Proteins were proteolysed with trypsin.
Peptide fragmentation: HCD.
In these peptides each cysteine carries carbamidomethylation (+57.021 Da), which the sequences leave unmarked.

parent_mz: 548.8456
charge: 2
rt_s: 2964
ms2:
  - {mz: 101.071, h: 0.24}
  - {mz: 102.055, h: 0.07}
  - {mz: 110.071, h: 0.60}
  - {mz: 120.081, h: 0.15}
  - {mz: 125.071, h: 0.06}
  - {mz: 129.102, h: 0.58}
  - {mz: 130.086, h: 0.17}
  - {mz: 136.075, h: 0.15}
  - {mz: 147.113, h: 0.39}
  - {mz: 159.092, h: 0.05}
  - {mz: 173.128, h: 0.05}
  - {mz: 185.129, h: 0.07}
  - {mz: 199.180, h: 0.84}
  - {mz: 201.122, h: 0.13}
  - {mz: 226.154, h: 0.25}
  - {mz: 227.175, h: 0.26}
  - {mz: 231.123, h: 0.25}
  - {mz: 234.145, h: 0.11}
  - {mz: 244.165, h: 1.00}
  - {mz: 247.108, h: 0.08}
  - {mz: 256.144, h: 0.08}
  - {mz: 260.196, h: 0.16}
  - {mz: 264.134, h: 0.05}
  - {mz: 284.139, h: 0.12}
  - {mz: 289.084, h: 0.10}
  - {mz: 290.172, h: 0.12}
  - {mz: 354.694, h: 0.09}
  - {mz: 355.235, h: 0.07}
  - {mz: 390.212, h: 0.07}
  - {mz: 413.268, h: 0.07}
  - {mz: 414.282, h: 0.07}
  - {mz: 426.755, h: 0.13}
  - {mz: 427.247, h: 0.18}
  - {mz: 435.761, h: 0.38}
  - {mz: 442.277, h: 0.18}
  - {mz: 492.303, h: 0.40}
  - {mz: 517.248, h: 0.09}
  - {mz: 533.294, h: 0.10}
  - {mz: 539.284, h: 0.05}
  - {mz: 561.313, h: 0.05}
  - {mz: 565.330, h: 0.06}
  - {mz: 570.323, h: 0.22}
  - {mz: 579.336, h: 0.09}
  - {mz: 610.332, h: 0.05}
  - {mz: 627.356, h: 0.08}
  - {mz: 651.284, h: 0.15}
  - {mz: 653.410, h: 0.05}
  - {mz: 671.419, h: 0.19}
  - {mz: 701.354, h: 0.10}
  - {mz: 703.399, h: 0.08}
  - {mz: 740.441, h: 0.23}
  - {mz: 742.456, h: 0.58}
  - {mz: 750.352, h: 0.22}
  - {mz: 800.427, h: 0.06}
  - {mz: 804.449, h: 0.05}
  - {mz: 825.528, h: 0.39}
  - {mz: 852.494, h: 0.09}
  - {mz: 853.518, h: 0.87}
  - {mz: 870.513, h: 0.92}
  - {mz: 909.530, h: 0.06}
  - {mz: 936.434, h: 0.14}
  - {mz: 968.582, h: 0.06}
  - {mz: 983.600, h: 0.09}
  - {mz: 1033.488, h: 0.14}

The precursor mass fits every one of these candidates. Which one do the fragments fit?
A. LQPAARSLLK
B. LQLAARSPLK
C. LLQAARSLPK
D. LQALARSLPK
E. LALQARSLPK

Answer: C (LLQAARSLPK).

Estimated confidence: 0.99
Annotated peaks: y2 (244.165), y8 (870.513), b8 (853.518), a2 (199.180), y1-H2O (129.102), y7 (742.456), y9++ (492.303), a8 (825.528), y1 (147.113), y8++ (435.761), b2 (227.175), y2-H2O (226.154), Imm-Q (101.071), b7 (740.441), y6 (671.419), y1-NH3 (130.086), int. SL (201.122), y8-H2O++ (426.755), y9 (983.600), b3 (355.235), int. SL-CO (173.128), b6 (653.410)